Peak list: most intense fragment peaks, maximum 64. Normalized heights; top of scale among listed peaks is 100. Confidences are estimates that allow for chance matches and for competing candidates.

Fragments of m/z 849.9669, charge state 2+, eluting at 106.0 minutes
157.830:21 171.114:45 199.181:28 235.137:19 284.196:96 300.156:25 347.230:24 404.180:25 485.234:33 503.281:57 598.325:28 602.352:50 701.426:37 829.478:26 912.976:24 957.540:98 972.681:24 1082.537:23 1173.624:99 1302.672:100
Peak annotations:
503.28,y4
602.35,y5 +V
701.43,y6 +V
829.48,y7 +Q
957.54,y9 +GA
1173.62,y11 +SE
1302.67,y12 +E
171.11,b2 +GL
284.20,b3 +L
Possible peptides:
#1 GLLLESEGAQVVNLEK: 0.99
Explained intensity: 69%; Cleavages seen: 9 of 15; Neutral mass: 1697.919 Da; Residues the ladder does not order: G1-L2, S6-E7, G8-A9, N13-K16

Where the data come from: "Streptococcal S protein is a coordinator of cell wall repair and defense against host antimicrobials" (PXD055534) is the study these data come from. Species: Streptococcus pneumoniae D39. The sample: strain: D39; material: cell lysate; medium: C+Y medium; time: exponential phase (OD600 0.2); extract: GFP-Trap pull-down. Protein digestion was performed with trypsin. The instrument used was Orbitrap Exploris 480.